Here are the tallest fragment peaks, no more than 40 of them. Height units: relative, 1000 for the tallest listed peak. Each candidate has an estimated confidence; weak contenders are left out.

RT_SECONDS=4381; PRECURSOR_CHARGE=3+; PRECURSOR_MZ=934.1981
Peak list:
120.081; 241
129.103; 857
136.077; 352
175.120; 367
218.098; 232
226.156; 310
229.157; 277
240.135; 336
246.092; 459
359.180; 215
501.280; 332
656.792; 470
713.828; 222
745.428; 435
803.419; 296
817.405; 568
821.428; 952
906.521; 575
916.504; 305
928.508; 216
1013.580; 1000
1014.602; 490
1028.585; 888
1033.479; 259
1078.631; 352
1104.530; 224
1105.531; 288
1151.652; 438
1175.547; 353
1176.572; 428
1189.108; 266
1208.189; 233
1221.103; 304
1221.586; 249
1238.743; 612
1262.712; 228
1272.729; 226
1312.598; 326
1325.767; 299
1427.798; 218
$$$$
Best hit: KEQLFVSQLTSITSPKPSLPMSLLR
Confidence in the match: 0.90
Molecular formula: C126H214N32O37S
Bonds covered: 7 of 24
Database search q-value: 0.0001
Precursor neutral mass: 2799.572 Da
Matched peaks:
m/z 175.120: y1 +R
m/z 1013.580: y9
m/z 1238.743: y11 +PK
m/z 1325.767: y12 +S
m/z 1028.585: y19^2
m/z 1151.652: y21^2 +FV
m/z 1208.189: y22^2 +L
m/z 745.428: b6
m/z 240.135: b2-H2O
m/z 120.081: F immonium

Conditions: The sample comes from Saccharomyces cerevisiae. Sample conditions: material: mitochondria; genotype: fmp40 deletion; method: Orbitrap Exploris 480, DDA positive mode. Digestion enzyme: trypsin. MS/MS fragmentation: HCD.